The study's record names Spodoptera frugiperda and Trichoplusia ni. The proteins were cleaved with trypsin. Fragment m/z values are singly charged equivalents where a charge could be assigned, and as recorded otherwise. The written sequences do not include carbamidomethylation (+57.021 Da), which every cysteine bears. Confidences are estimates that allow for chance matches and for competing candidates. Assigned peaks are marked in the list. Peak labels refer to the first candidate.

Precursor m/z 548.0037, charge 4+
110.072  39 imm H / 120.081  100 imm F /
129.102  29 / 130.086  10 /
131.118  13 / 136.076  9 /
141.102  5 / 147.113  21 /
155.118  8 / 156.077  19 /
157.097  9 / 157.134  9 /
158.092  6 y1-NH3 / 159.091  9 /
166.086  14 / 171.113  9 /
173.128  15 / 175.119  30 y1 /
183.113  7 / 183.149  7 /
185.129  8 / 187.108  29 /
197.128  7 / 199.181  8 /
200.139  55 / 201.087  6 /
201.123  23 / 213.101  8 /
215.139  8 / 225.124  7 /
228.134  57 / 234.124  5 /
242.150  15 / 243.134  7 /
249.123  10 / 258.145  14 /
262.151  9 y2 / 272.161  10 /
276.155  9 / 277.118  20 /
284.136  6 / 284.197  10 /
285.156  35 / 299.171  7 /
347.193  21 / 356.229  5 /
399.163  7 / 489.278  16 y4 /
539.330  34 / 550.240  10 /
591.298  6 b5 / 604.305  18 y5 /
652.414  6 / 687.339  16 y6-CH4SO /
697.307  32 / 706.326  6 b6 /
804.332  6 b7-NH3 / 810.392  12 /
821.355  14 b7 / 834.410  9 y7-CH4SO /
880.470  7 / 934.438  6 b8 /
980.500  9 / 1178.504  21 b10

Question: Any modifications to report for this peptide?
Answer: Yes, as follows: oxidation on M13.

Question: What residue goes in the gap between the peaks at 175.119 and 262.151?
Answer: The residue matching the gap of 87.032 is serine (S), residue mass 87.032.

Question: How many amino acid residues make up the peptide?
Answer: It contains 18 residues.

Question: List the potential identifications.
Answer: HKNPNDDLEDIFM[+15.9949]DNISR, probability 0.99

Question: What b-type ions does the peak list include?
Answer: b5, b6, b7, b8 and b10.